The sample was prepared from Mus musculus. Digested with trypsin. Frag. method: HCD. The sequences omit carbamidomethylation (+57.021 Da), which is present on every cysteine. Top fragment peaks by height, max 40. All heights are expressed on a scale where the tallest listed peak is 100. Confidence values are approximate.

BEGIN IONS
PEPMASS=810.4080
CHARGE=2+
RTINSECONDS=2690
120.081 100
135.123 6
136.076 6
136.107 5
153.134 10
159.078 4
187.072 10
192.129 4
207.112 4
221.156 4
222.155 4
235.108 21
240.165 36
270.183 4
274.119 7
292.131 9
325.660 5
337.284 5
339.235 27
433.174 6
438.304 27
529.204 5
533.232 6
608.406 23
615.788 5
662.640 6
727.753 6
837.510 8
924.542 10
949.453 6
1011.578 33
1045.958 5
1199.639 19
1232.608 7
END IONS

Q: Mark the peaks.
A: y1 = 153.134, y2 = 240.165, y3 = 339.235, y4 = 438.304, y6 = 608.406, y8 = 837.510, y9 = 924.542, y10 = 1011.578, y12 = 1199.639, b2 = 187.072, y1-H2O = 135.123, y1-NH3 = 136.107, y2-H2O = 222.155, a2 = 159.078, int. FS-CO = 207.112, int. FS = 235.108, int. GLV = 270.183, int. FSG-H2O = 274.119, int. FSG = 292.131, imm. F = 120.081

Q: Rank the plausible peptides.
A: ADFSGMSSTQGLVVSK(+6)
How sure: 99%
Also possible: -

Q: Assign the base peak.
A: The identity of the m/z 120.081 peak is imm. F: the immonium ion of phenylalanine.

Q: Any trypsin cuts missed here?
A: There are none.